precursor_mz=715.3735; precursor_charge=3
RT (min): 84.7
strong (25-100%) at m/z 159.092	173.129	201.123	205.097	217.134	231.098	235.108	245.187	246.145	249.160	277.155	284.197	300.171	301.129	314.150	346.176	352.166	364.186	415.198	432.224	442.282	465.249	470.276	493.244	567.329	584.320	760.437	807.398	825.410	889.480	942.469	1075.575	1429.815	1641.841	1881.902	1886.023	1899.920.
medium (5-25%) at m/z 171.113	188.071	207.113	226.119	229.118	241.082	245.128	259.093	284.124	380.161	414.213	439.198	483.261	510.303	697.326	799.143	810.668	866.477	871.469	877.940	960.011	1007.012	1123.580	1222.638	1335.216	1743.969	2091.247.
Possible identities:
1) EEGPGKNLPFSVENKWSLL (confidence 99%)
Modified residues: none | Error: +1.7 ppm | Bonds covered: 9 of 18 | Source protein: Cytochrome c oxidase subunit 7C, mitochondrial (COX7C, P15954) | Protein positions: 20-38 | Observed mass: 2143.099 Da
Ions assigned:
245.187: y2
760.437: y6
889.480: y7
1075.575: y9
1222.638: y10
866.477: y15²⁺
1886.023: y17
259.093: b2
825.410: b8
1899.920: b17
1007.012: b18²⁺
871.469: y7-H2O
241.082: b2-H2O
807.398: b8-H2O
1881.902: b17-H2O
231.098: a2
284.124: int. EGP
510.303: int. PGKNL
159.092: immonium W

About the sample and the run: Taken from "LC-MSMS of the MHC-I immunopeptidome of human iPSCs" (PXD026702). The sample is from Homo sapiens. Sample conditions: strain: Fibro-iPSC; material: cells; treatment: untreated; extract: MHC class I immunoprecipitation (W6/32). Which protease was used? None; the peptides were measured undigested. The mass spectrometer was Q Exactive HF.